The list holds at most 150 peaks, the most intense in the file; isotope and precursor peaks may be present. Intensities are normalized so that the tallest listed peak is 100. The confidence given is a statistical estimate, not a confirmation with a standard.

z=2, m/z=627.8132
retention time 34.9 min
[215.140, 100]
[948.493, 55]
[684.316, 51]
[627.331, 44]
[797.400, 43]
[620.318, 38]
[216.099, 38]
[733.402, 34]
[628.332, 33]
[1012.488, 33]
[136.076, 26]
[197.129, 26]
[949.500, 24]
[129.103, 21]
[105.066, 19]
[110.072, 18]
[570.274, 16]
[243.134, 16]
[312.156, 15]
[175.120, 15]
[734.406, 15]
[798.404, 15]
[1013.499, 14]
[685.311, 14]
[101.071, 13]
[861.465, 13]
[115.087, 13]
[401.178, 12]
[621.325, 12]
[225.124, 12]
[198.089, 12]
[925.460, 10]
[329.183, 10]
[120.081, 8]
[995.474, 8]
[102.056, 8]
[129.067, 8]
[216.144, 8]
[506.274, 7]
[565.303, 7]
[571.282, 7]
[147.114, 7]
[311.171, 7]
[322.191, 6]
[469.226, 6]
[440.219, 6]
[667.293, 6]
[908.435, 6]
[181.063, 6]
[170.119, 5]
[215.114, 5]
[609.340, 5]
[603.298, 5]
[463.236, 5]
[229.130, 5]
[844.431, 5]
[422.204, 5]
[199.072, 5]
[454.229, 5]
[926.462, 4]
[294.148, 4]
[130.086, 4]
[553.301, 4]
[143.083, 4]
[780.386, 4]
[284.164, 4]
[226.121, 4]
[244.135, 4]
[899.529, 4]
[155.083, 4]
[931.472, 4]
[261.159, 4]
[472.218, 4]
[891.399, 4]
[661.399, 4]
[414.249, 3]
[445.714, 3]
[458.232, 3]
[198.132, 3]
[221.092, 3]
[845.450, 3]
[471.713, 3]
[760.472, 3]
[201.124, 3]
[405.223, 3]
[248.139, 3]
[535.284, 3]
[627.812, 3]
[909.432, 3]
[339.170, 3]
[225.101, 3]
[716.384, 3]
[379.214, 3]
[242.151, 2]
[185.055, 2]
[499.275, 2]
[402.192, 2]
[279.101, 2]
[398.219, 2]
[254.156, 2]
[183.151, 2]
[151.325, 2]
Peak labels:
m/z 175.120: y_1+ +R
m/z 322.191: y_2+ +F
m/z 469.226: y_3+ +M[+15.9949]
m/z 570.274: y_4+ +T
m/z 684.316: y_5+ +N
m/z 797.400: y_6+ +L
m/z 925.460: y_7+ +Q
m/z 463.236: y_7++
m/z 1012.488: y_8+ +S
m/z 243.134: b_2+ +EI
m/z 458.232: b_4+ +SQ
m/z 506.274: y_4-CH4SO+
m/z 620.318: y_5-CH4SO+
m/z 667.293: y_5-NH3+
m/z 733.402: y_6-CH4SO+
m/z 780.386: y_6-NH3+
m/z 861.465: y_7-CH4SO+
m/z 908.435: y_7-NH3+
m/z 454.229: y_7-H2O++
m/z 948.493: y_8-CH4SO+
m/z 995.474: y_8-NH3+
m/z 225.124: b_2-H2O+
m/z 312.156: b_3-H2O+
m/z 440.219: b_4-H2O+
m/z 553.301: b_5-H2O+
m/z 102.056: a_1+
m/z 215.140: a_2+
m/z 627.812: p++
m/z 198.089: int(SQ-H2O)
m/z 201.124: int(IS)
m/z 216.099: int(SQ)
m/z 242.151: int(QL)
m/z 311.171: int(ISQ-H2O)
m/z 329.183: int(ISQ)
m/z 101.071: Imm-Q
m/z 120.081: Imm-F
m/z 216.144: a_2+ iso1
m/z 244.135: b_2+ iso1
m/z 571.282: y_4+ iso1
m/z 621.325: y_5-CH4SO+ iso1
m/z 734.406: y_6-CH4SO+ iso1
m/z 798.404: y_6+ iso1
m/z 909.432: y_7-NH3+ iso1
m/z 926.462: y_7+ iso1
m/z 949.500: y_8-CH4SO+ iso1
m/z 1013.499: y_8+ iso1
Suggested sequence: EISQLNTM[+15.9949]FR (firm)
Monoisotopic mass: 1253.6074 Da
Mass error: +3.5 ppm
Backbone bonds with an ion: 8 of 9
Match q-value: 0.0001
Taxon: Saccharomyces cerevisiae
Order taken from the database: E1-I2

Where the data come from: Material from Saccharomyces cerevisiae was analysed. The sample: material: mitochondria; genotype: fmp40 deletion; method: Orbitrap Exploris 480, DDA positive mode. Peptides were generated by digestion with trypsin. Precursors were fragmented using HCD.